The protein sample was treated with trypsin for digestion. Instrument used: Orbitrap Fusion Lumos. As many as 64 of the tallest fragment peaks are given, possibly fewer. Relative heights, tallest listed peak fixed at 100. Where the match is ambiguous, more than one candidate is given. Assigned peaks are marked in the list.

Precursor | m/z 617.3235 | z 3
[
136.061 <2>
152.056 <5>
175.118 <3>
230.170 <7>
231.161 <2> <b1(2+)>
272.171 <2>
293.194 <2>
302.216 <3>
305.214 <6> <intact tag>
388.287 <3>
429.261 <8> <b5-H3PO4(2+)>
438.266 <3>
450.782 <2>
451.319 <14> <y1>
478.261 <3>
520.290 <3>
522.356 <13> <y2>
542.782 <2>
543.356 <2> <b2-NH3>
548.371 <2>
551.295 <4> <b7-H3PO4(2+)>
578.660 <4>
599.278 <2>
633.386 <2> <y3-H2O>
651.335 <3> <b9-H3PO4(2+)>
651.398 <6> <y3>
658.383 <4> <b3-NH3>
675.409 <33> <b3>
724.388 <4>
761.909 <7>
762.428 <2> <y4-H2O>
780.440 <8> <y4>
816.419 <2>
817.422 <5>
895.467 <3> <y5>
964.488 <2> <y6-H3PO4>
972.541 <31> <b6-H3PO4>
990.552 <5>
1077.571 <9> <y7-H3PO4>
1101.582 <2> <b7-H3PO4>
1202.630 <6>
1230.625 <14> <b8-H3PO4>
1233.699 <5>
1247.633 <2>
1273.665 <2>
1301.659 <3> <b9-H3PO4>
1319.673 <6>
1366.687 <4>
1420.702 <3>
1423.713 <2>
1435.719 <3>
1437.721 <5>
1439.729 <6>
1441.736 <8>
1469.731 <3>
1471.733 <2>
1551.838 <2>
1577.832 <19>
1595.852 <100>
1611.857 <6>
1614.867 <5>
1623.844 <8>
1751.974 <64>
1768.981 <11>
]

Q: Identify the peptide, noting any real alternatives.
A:
- [TMTpro]-RVDLS[Phospho]DEEAK[TMTpro] (99%)

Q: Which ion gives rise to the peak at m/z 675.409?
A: The ion b3 accounts for m/z 675.409: the first 3 residues (RVD), charge 1+.